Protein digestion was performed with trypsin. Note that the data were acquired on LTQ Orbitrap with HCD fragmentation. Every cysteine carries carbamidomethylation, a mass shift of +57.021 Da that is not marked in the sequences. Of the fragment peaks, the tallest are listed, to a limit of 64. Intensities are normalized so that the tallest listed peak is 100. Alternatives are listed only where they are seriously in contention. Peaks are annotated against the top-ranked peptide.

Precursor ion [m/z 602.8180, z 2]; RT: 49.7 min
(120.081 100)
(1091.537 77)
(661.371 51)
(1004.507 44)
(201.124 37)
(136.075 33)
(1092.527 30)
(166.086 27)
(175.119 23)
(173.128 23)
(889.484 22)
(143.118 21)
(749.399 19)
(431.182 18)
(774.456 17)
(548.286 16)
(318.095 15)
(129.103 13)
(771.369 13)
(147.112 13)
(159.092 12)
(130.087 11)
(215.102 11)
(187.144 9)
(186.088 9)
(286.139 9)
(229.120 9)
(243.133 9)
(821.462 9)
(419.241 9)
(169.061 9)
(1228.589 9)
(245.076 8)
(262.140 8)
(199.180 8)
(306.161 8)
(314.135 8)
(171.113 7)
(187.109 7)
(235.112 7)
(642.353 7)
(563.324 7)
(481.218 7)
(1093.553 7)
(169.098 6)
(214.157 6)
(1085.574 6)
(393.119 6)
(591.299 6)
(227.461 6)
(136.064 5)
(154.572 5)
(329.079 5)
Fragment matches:
175.119: y1 +R
306.161: y2 +M
419.241: y3 +I
548.286: y4 +E
661.371: y5 +I
774.456: y6 +I
889.484: y7 +D
1004.507: y8 +D
1091.537: y9 +S
201.124: b2 +IS
431.182: b4 +DD
173.128: a2
318.095: internal-SDD
Proposed peptide: ISDDIIEIMR, probability 99%
Mods: none
Bonds covered: 9 of 9
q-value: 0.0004
Measured neutral mass: 1203.621 Da